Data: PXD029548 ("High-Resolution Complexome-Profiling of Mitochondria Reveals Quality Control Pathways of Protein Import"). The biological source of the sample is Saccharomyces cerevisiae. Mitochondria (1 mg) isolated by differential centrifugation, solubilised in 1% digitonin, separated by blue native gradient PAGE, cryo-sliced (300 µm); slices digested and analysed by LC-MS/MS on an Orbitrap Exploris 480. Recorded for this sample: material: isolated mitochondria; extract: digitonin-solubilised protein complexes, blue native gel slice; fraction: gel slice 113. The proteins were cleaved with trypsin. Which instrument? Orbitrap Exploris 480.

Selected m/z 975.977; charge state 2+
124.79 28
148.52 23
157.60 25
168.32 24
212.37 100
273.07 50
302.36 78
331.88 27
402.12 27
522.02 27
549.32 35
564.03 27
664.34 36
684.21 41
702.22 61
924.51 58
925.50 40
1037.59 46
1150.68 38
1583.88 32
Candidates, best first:
* [+27.9949]-DEEGQDVLLFIDNIFR: very likely
Modifications: formylation on the N-terminus; Explained intensity: 48%; Bonds covered: 8 of 15; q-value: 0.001; From protein: ATP synthase subunit beta, mitochondrial (ATP2, P00830); Position in protein: 278-293; Organism: Saccharomyces cerevisiae; Neutral mass: 1949.939 Da
Annotation: 273.07 = b2 | 402.12 = b3 | 549.32 = y4 | 664.34 = y5 | 684.21 = b6-H2O | 702.22 = b6 | 924.51 = y7 | 1037.59 = y8 | 1150.68 = y9